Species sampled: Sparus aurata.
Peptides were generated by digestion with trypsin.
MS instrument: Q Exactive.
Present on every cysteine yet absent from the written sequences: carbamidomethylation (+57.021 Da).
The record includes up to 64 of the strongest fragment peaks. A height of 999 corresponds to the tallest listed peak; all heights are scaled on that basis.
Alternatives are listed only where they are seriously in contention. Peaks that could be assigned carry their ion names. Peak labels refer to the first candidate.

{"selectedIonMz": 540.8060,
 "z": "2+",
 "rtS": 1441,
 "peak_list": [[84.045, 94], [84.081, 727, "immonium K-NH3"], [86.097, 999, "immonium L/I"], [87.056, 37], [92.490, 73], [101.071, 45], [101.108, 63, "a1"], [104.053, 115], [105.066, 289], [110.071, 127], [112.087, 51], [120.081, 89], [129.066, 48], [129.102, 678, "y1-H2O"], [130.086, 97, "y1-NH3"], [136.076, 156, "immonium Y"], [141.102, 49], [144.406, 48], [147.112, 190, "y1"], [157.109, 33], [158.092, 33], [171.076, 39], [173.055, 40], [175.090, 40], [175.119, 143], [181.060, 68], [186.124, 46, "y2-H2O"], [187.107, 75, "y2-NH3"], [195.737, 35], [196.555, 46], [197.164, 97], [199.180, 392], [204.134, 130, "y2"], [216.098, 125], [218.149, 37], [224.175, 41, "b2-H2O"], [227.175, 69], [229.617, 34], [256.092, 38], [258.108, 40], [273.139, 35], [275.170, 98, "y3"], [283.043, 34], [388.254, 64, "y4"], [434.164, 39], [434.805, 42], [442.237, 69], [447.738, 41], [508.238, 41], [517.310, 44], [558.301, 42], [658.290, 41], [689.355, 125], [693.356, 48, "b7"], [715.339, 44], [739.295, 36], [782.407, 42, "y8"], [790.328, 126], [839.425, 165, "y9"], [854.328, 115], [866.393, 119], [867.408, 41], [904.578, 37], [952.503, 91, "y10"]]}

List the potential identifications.
KLGSGSYLAGK
Match confidence: very high
Could also be: none

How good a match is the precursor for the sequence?
Since the calculated m/z is 540.8060, the error works out to -0.1 ppm.

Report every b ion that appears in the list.
b7.